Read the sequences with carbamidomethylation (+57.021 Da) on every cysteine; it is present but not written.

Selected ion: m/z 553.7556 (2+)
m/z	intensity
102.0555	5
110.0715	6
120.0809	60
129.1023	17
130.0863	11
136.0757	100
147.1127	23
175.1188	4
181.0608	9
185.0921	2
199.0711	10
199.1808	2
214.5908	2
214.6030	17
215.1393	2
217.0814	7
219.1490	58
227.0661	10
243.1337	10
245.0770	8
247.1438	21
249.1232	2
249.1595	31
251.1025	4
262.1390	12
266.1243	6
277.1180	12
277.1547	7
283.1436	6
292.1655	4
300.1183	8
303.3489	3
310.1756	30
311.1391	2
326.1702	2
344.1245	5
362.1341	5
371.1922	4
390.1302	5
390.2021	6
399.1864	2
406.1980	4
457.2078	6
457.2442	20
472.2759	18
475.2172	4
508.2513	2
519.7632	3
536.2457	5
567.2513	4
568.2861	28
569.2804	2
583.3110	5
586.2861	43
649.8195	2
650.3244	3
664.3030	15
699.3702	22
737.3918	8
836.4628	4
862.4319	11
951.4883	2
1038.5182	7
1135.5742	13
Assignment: EDYLEFYK
ID confidence: 0.50
Lower-ranked matches: EDYIEFYK, probability 0.50
The I/L forms fit the peaks equally well.
Neutral mass: 1105.497 Da
Identified fragments (top candidate):
ion	m/z
imm. Y	136.08
imm. F	120.08
y4	586.29
int(YL-28)	249.16
y2	310.18
y1	147.11
y5	699.37
y3	457.24
y1-18	129.10
int(EF)	277.12
y1-17	130.09
y6	862.43
b2-18	227.07
int(LE)	243.13
b2	245.08
a2	217.08
int(YL)	277.15
int(FY-28)	283.14
int(LEF)	390.20
b3-18	390.13
a1	102.06
int(YLE)	406.20
y2-18	292.17
int(LE-28)	215.14
int(EF-28)	249.12
int(FY)	311.14

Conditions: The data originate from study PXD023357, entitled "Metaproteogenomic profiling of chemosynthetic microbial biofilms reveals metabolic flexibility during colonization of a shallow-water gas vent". Experimental condition: organism: microbial mat metagenome (Epsilon- and Gammaproteobacteria); material: filamentous microbial biofilm; setting: shallow-water marine gas vent, about 3 m depth; extract: total protein, Laemmli buffer and urea, in-gel trypsin digest; method: label-free nanoLC-MS/MS, C18, Q Exactive HF, data-dependent acquisition. Proteolysis: trypsin.